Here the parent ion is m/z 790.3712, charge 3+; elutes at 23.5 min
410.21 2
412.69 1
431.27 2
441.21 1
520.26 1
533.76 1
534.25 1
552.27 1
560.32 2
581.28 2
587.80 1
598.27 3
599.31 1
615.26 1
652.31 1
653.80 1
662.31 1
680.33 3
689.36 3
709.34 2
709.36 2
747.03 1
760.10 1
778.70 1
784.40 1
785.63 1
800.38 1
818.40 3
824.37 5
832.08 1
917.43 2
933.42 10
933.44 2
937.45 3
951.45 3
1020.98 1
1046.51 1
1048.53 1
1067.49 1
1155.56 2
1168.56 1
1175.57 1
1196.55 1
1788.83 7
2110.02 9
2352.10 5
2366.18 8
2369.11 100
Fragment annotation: 412.69 b7^2, 533.76 b9^2, 581.28 b5, 598.27 b10^2, 653.80 b11-17^2, 662.31 b11^2, 709.34 b6, 824.37 b7, 937.45 b8, 951.45 y16^2
Possible identities:
  MQAHIQDLEEQLDEEEGARQ	0.85
Calculated mass: 2368.0601 Da
Share of listed intensity explained: 11%
Backbone bonds with an ion: 8 of 19
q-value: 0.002
Taxon: Mus musculus
Observed mass: 2368.092 Da
Specificity: one end was not made by the enzyme

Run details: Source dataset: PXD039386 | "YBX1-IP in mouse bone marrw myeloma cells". Taxon: Mus musculus. Sample conditions: material: bone marrow myeloma cells; treatment: immunoprecipitation with anti-YBX1 antibody; extract: YBX1 immunoprecipitate, in-gel trypsin digest. Proteins were subjected to digestion with trypsin. Tandem mass spectra were obtained on Q Exactive HF by means of CID fragmentation.